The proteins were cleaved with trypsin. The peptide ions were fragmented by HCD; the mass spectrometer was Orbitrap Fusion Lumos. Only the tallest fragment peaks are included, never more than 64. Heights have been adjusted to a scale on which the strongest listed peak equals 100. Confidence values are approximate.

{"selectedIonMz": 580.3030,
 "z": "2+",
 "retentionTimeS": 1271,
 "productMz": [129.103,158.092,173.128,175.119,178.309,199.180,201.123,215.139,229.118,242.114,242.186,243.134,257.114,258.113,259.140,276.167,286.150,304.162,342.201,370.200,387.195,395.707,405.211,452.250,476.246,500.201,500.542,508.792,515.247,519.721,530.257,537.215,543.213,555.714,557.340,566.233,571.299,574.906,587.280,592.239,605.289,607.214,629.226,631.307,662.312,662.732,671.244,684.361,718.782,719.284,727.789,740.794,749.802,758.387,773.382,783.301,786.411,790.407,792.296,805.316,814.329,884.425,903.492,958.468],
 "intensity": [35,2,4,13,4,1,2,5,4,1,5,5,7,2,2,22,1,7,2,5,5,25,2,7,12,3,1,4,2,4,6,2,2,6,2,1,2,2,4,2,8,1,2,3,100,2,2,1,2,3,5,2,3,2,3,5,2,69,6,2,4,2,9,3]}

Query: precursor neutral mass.
Subtract 1.00728 from the m/z and multiply the result by 2: 1158.591 Da.

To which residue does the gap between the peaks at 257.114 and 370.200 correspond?
The separation is 113.086, consistent with leucine or isoleucine (L/I) at residue mass 113.084.

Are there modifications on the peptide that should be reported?
Yes, the following: formylation on the N-terminus.

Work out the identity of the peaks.
175.119 → y(1)
276.167 → y(2)
405.211 → y(3)
476.246 → y(4)
605.289 → y(5)
662.312 → y(6)
790.407 → y(7)
395.707 → y(7)^2
903.492 → y(8)
452.250 → y(8)^2
508.792 → y(9)^2
257.114 → b(2)
370.200 → b(3)
684.361 → b(6)
158.092 → y(1)-NH3
259.140 → y(2)-NH3
587.280 → y(5)-H2O
773.382 → y(7)-NH3
229.118 → a(2)
342.201 → a(3)
571.299 → prec-H2O^2
242.186 → internal-IK

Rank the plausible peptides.
[+27.9949]-DIIKGEAETR - high, 90%

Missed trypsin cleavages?
Missed sites: 1, after K4.

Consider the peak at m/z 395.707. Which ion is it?
m/z 395.707: y(7)^2, the last 7 residues (KGEAETR), charge 2+.

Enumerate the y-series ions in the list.
y1, y2, y3, y4, y5, y6, y7, y8 and y9.